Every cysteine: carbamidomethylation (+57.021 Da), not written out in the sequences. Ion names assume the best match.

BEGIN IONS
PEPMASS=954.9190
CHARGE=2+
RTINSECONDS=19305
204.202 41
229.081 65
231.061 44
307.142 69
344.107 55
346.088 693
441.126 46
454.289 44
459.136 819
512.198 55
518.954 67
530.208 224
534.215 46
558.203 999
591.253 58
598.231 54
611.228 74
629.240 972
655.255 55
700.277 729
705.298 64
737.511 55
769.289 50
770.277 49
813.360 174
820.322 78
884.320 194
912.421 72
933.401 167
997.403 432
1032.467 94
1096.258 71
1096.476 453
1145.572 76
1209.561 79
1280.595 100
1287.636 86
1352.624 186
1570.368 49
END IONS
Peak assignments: y2+ 307.142; y5+ 598.231; y6+ 655.255; y7+ 769.289; y8+ 884.320; y9+ 997.403; y10+ 1096.476; y11+ 1209.561; y12+ 1280.595; b2+ 229.081; b3+ 344.107; b4+ 459.136; b5+ 558.203; b6+ 629.240; b7+ 700.277; b8+ 813.360; b9+ 912.421; y6-CH4SO+ 591.253; y7-CH4SO+ 705.298; y8-CH4SO+ 820.322; y9-CH4SO+ 933.401; y13-CH4SO+ 1287.636; b4-H2O+ 441.126; b6-H2O+ 611.228; a5+ 530.208; int(DD) 231.061; int(DDD) 346.088
Peptide candidates:
1) [Acetyl]-ADDDVAALVIDNGSGM[Oxidation]CK: 99%
Molecular formula: C76H125N21O32S2 | Monoisotopic mass: 1907.8241 Da | Bond coverage: 13 of 17 | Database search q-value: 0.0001 | Order not shown by the fragments: A1-D2, S14-M16, C17-K18

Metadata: Derived from Trichoplax sp. H2. Recorded for this sample: material: whole animals. Proteins were proteolysed with trypsin. The measurements used Q Exactive as the mass spectrometer and HCD for fragmentation.